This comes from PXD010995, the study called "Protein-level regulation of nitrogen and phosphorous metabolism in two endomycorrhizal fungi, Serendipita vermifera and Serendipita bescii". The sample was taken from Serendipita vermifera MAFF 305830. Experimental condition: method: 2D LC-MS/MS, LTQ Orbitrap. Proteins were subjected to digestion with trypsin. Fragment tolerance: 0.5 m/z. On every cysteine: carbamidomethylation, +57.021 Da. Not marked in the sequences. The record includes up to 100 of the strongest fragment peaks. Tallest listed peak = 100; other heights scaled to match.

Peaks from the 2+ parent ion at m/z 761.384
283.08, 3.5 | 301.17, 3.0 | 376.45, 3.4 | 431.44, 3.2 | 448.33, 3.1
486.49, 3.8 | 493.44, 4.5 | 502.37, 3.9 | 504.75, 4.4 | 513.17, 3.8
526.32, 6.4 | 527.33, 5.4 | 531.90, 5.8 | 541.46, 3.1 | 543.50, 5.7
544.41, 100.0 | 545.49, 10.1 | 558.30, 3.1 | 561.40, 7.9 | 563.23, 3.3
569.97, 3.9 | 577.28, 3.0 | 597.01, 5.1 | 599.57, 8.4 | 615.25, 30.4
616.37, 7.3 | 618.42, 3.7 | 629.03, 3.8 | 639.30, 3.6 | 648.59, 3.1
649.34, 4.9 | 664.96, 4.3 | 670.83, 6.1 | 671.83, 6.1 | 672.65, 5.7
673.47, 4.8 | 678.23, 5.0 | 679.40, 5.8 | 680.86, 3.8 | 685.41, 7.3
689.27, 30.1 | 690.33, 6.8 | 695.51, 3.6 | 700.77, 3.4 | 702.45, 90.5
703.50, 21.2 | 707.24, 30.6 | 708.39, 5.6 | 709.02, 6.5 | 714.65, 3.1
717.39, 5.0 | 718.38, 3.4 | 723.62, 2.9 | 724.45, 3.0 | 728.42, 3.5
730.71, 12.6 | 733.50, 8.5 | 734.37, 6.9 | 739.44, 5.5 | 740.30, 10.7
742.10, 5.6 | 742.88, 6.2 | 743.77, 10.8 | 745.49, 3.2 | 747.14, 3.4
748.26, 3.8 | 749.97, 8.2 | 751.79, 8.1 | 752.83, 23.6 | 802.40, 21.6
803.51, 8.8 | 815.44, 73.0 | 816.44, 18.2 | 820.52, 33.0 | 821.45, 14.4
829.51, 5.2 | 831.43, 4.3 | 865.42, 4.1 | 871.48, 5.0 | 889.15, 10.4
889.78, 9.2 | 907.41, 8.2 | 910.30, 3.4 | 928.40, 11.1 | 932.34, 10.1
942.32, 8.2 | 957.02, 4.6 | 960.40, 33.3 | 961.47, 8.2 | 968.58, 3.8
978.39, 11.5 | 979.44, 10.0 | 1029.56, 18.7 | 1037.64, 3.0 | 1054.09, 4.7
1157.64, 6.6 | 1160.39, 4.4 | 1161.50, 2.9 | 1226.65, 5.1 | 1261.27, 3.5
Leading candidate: SGGYQTLISAPADNK
Reliability: 0.99
Molecular formula: C65H104N18O24 | Matched intensity: 59% | Cleavages seen: 7 of 14 | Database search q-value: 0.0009 | Protein's organism: Serendipita vermifera | Neutral mass: 1520.753 Da | Residues the ladder does not order: S1-Y4, P11-K15
What each peak is:
526.32,y5-H2O
544.41,y5
545.49,y5 13C
577.28,b6-NH3
615.25,y6
616.37,y6 13C
685.41,y7-NH3
689.27,y13^2+ or b7-H2O
702.45,y7
703.50,y7 13C
707.24,b7
708.39,b7 13C
802.40,b8-H2O
803.51,b8-H2O 13C
815.44,y8
816.44,y8 13C
820.52,b8
821.45,b8 13C
907.41,b9
928.40,y9
960.40,b10-H2O
978.39,b10
1029.56,y10
1157.64,y11